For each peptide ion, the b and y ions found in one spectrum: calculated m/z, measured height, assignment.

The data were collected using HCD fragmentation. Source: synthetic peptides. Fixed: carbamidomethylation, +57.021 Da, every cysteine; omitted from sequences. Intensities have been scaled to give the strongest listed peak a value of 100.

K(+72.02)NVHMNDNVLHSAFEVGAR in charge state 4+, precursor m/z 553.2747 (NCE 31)
152.092=3 (y3++)
175.119=68 (y1)
201.627=4 (y4++)
246.156=24 (y2)
266.148=2 (y5++)
276.150=18 (b4++)
303.178=100 (y3)
315.166=27 (b2)
341.671=3 (b5++)
398.692=4 (b6++)
402.246=60 (y4)
414.235=20 (b3)
456.206=15 (b7++)
458.891=9 (b11+++)
472.241=2 (y13+++)
487.246=32 (y9++)
487.902=6 (b12+++)
510.255=1 (y14+++)
511.581=7 (b13+++)
513.227=32 (b8++)
543.788=7 (y10++)
551.294=44 (b4)
553.935=1 (y15+++)
562.761=11 (b9++)
593.322=5 (y11++)
599.621=17 (y16+++)
603.618=1 (b15+++)
619.303=6 (b10++)
632.644=2 (y17+++)
636.640=1 (b16+++)
650.344=50 (y12++)
670.659=14 (y18+++)
679.327=3 (b18+++)
682.334=13 (b5)
687.833=4 (b11++)
707.857=4 (y13++)
749.394=30 (y7)
764.879=7 (y14++)
766.867=13 (b13++)
796.377=4 (b6)
830.399=11 (y15++)
836.426=54 (y8)
840.402=7 (b14++)
898.928=7 (y16++)
904.923=11 (b15++)
911.404=2 (b7)
973.485=20 (y9)
1025.447=15 (b8)
1086.569=4 (y10)
1124.515=10 (b9)
1237.599=6 (b10)
1299.680=1 (y12)

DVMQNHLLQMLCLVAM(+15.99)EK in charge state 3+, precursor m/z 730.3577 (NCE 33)
147.113=18 (y1)
215.103=22 (b2)
276.155=10 (y2)
346.143=4 (b3)
423.191=25 (y3)
494.228=65 (y4)
540.269=17 (b9++)
593.296=58 (y5)
605.789=11 (b10++)
706.380=39 (y6)
725.304=27 (b6)
838.388=37 (b7)
951.472=52 (b8)
1079.530=100 (b9)
1210.571=47 (b10)
1323.655=18 (b11)

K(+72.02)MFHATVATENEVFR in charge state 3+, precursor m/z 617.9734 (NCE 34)
175.119=38 (y1)
308.649=13 (b4++)
322.187=31 (y2)
332.164=9 (b2)
344.168=10 (b5++)
394.692=34 (b6++)
421.256=38 (y3)
444.226=5 (b7++)
447.719=2 (y7++)
479.232=9 (b3)
479.744=4 (b8++)
530.268=2 (b9++)
550.298=31 (y4)
616.291=21 (b4)
664.341=100 (y5)
687.328=31 (b5)
788.376=50 (b6)
793.384=55 (y6)
887.444=34 (b7)
894.432=68 (y7)
958.482=31 (b8)
965.469=47 (y8)
1059.529=4 (b9)
1064.537=9 (y9)
1165.585=4 (y10)
1188.572=2 (b10)
1236.622=3 (y11)
1302.615=1 (b11)

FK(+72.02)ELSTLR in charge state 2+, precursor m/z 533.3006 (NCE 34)
175.119=17 (y1)
288.203=3 (y2)
348.192=18 (b2)
389.251=4 (y3)
459.766=4 (y7++)
476.283=34 (y4)
477.234=10 (b3)
589.367=33 (y5)
718.409=100 (y6)
918.525=22 (y7)

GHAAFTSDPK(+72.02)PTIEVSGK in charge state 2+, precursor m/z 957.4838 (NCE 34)
147.113=13 (y1)
195.088=100 (b2)
204.134=15 (y2)
266.125=100 (b3)
291.166=34 (y3)
337.162=55 (b4)
390.235=19 (y4)
484.230=22 (b5)
519.277=16 (y5)
585.278=10 (b6)
632.361=11 (y6)
787.337=21 (b8)
830.462=60 (y8)
1084.506=16 (b10)
1127.631=43 (y10)
1430.737=6 (y13)

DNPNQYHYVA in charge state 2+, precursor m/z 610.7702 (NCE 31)
189.123=33 (y2)
230.077=100 (b2)
327.130=6 (b3)
352.187=8 (y3)
390.687=1 (y6++)
435.180=6 (b7++)
441.173=6 (b4)
447.709=1 (y7++)
489.246=36 (y4)
496.235=89 (y8++)
516.712=1 (b8++)
553.257=4 (y9++)
569.231=2 (b5)
652.309=13 (y5)
732.295=3 (b6)
780.367=13 (y6)
869.354=5 (b7)
894.410=23 (y7)
991.463=53 (y8)
1032.417=3 (b8)
1131.485=1 (b9)

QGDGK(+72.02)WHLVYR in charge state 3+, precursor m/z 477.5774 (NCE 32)
175.119=100 (y1)
186.087=6 (b2)
275.671=1 (y4++)
338.182=24 (y2)
344.200=30 (y5++)
358.136=3 (b4)
437.240=52 (y6++)
537.298=17 (y7++)
550.335=43 (y4)
565.809=56 (y8++)
623.322=24 (y9++)
651.833=11 (y10++)
687.394=18 (y5)
873.473=20 (y6)

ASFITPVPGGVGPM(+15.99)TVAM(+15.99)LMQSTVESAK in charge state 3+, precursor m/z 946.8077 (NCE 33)
147.113=39 (y1)
159.076=9 (b2)
218.150=17 (y2)
305.182=50 (y3)
306.145=57 (b3)
361.190=9 (y7++)
419.229=24 (b4)
434.225=42 (y4)
520.277=52 (b5)
533.293=20 (y5)
617.329=13 (b6)
634.341=15 (y6)
716.398=31 (b7)
721.373=62 (y7)
849.431=60 (y8)
878.420=14 (y16++)
980.472=72 (y9)
1062.013=100 (y21++)
1093.556=45 (y10)
1240.591=29 (y11)
1311.628=88 (y12)
1410.697=16 (y13)
1511.744=18 (y14)

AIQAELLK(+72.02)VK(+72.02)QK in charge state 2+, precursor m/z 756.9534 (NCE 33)
147.113=39 (y1)
185.128=39 (b2)
275.171=19 (y2)
313.187=66 (b3)
384.224=24 (b4)
444.282=4 (y6++)
475.287=100 (y3)
513.267=25 (b5)
574.356=76 (y4)
626.351=21 (b6)
739.435=7 (b7)
774.472=95 (y5)
887.556=89 (y6)
939.551=4 (b8)
1000.640=64 (y7)
1038.619=4 (b9)
1129.683=64 (y8)
1200.720=81 (y9)
1328.778=17 (y10)

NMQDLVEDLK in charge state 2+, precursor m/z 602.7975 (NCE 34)
147.113=6 (y1)
246.091=4 (b2)
260.197=10 (y2)
374.149=2 (b3)
375.224=4 (y3)
416.227=4 (y7++)
489.176=1 (b4)
504.266=8 (y4)
545.776=1 (y9++)
603.335=11 (y5)
716.419=5 (y6)
831.446=100 (y7)
959.504=9 (y8)
1090.545=1 (y9)

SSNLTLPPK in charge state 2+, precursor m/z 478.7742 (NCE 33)
147.113=21 (y1)
175.071=10 (b2)
244.166=24 (y2)
289.114=6 (b3)
341.218=100 (y3)
402.198=1 (b4)
454.302=9 (y4)
555.350=11 (y5)
668.434=9 (y6)
782.477=8 (y7)
869.509=3 (y8)

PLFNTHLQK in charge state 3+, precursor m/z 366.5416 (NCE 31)
147.113=66 (y1)
211.144=57 (b2)
263.161=20 (y4++)
275.171=23 (y2)
313.685=6 (y5++)
355.685=14 (b6++)
358.213=11 (b3)
370.706=18 (y6++)
388.255=34 (y3)
412.227=9 (b7++)
444.240=100 (y7++)
472.255=21 (b4)
476.256=7 (b8++)
500.782=33 (y8++)
525.314=36 (y4)
573.303=3 (b5)
626.362=32 (y5)
710.362=14 (b6)
740.405=77 (y6)
823.446=3 (b7)
887.473=29 (y7)